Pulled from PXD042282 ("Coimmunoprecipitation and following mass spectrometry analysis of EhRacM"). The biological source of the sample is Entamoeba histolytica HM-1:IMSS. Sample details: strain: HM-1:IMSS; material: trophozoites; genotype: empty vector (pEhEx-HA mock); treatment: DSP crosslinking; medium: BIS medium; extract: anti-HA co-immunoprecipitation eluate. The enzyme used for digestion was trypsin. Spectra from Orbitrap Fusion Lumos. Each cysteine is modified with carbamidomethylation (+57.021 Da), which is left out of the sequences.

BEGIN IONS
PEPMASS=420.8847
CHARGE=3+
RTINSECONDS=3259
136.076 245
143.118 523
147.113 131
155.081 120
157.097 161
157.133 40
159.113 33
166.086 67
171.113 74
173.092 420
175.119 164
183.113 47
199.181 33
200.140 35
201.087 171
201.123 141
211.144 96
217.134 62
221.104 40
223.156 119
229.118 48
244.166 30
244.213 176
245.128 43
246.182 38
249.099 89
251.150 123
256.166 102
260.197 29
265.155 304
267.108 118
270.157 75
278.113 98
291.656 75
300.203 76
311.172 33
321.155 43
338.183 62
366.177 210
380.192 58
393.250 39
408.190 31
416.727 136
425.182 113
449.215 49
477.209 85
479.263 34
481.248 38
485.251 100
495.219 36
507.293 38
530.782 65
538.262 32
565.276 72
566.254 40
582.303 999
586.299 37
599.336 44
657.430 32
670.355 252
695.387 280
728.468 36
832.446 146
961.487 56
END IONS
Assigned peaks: 175.12 -> y1; 338.18 -> y2; 485.25 -> y3; 582.30 -> y4; 291.66 -> y4²⁺; 695.39 -> y5; 832.45 -> y6; 416.73 -> y6²⁺; 961.49 -> y7; 481.25 -> y7²⁺; 530.78 -> y8²⁺; 201.09 -> b2; 566.25 -> b5; 321.16 -> y2-NH3; 565.28 -> y4-NH3; 586.30 -> y9-H2O²⁺; 173.09 -> a2; 538.26 -> a5; 201.12 -> internal EV-CO; 211.14 -> internal LP; 217.13 -> internal PF-CO; 223.16 -> internal HL-CO; 229.12 -> internal EV; 245.13 -> internal PF; 249.10 -> internal EH-H2O; 251.15 -> internal HL; 267.11 -> internal EH; 366.18 -> internal VEH; 380.19 -> internal EHL; 408.19 -> internal PFY; 479.26 -> internal VEHL; 495.22 -> internal EVEH; 136.08 -> imm Y
Best match: AEVEHLPFYR
Assignment confidence: near certain
Mods: none
Formula: C59H85N15O16
Mass error: +1.9 ppm
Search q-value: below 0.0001
Source protein: phenylalanine--tRNA ligase (EHI_078230, C4M538)
Species: Entamoeba histolytica
Observed mass: 1259.632 Da
Stretches of unproven order: A1-E2